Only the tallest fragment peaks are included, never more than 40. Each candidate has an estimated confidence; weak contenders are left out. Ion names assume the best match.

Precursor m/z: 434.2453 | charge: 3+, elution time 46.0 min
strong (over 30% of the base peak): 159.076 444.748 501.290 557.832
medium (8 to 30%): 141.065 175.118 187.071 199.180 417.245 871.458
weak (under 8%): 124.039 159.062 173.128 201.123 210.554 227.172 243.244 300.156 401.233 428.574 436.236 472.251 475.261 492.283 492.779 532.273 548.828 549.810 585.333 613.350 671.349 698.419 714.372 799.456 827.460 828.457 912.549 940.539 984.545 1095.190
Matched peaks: a2 (159.076), internal-LS-CO (173.128), y1 (175.118), b2 (187.071), internal-LS (201.123), b3 (300.156), y6 2+ (401.233), y3 (417.245), precursor-NH3 3+ (428.574), y7-NH3 2+ (436.236), y7 2+ (444.748), internal-SLRD (472.251), y8-H2O 2+ (492.283), y8-NH3 2+ (492.779), y8 2+ (501.290), y4 (532.273), y9-H2O 2+ (548.828), y9 2+ (557.832), b6 (613.350), y5-NH3 (671.349), y7-NH3 (871.458), y8-NH3 (984.545)
Putative peptide: GELLSLRDIER
Confidence: 99%
Cleavages seen: 8 of 10 | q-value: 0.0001 | Organism: Homo sapiens | Stretches of unproven order: G1-E2, I9-E10

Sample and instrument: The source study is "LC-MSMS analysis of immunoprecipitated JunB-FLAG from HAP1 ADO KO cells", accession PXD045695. In terms of species, the sample is from Homo sapiens. The study asks whether N-terminal cysteine proteins are acetylated by NatA or oxidised by the oxygen-sensing enzyme ADO. Here, FLAG-tagged JunB was immunoprecipitated from ADO knockout HAP1 cells treated with control siRNA or siRNA against NAA10 or NAA20, with two biological replicates each. The JunB N-terminal acetylation status was then determined by LC-MS/MS. Sample conditions: strain: HAP1; material: cells; genotype: ADO knockout, transfected with JUNB-FLAG plasmid; health: chronic myelogenous leukemia derived cell line; treatment: non-targeting control siRNA; dose: 25 nM siRNA; medium: IMDM; extract: JUNB-FLAG immunoprecipitation (Flag-Trap), Arg-C digest. Fragmentation was carried out by HCD, with Orbitrap Eclipse as the instrument.